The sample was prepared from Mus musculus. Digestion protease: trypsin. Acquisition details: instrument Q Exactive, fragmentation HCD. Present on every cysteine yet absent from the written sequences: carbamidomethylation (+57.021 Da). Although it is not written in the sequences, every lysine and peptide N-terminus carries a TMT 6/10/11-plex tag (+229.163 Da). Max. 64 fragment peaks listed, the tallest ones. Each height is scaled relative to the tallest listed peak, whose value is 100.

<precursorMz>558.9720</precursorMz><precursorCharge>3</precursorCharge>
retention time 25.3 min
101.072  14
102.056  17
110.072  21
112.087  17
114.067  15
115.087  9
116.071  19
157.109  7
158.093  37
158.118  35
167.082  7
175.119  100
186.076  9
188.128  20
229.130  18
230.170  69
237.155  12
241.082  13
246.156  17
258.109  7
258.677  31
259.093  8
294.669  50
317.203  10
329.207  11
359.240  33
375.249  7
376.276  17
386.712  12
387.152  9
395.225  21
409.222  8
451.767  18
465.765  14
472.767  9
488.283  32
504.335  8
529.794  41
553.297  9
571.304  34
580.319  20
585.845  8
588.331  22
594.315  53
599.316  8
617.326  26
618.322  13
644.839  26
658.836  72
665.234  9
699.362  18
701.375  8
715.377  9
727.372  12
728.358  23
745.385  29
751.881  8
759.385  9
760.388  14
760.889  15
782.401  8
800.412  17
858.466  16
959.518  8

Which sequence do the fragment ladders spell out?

The precursor's neutral mass is 1673.894 Da, given m/z 558.9720 and charge 3+.

y ions in order from the C-terminus, measured from water plus a proton (19.018):
y1 175.119: +156.101 = R
y2 246.156: +71.037 = A
y3 359.240: +113.084 = L/I
y4 488.283: +129.043 = E
y5 617.326: +129.043 = E
y6 745.385: +128.059 = Q
y7 858.466: +113.081 = L/I
y8 959.518: +101.052 = T
From the final y ion to the whole peptide (MH+): 715.38 = a stretch of undetermined residues

b series read N-terminus first; origin at a proton (1.007):
b1 317.203: +316.196 = S with the terminal +229.16
b3 588.331: +271.128 = a gap (could be D + R, in either order)

Joining the ladders at b 588.331 and y 959.518: 128.06 = Q

So far the sequence reads S<gap 271.128>QTLQEELAR, with masses in place of the unread parts. I and L are not distinguished.

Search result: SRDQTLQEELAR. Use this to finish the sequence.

271.128: RD, 271.128 by calculation
Total: 1673.890 Da calculated, 1673.894 Da from the precursor.

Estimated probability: 0.99
Assigned peaks:
  101.07 imm(Q)
  102.06 imm(E)
  112.09 imm(R-NH3)
  157.11 y1-H2O
  158.09 y1-NH3
  175.12 y1
  229.13 y2-NH3
  230.17 tag ion
  237.16 b2^2
  241.08 internal-EE-H2O
  246.16 y2
  258.11 internal-QE
  259.09 internal-EE
  294.67 b3^2
  317.20 b1
  359.24 y3
  387.15 internal-QEE
  409.22 b5^2
  465.77 b6^2
  488.28 y4
  529.79 b7^2
  553.30 precursor-NH3^3
  571.30 b3-NH3
  588.33 b3
  594.32 b8^2
  599.32 y5-H2O
  617.33 y5
  658.84 b9^2
  699.36 b4-NH3
  715.38 b10^2
  727.37 y6-H2O
  728.36 y6-NH3
  745.39 y6
  800.41 b5-NH3
  858.47 y7
  959.52 y8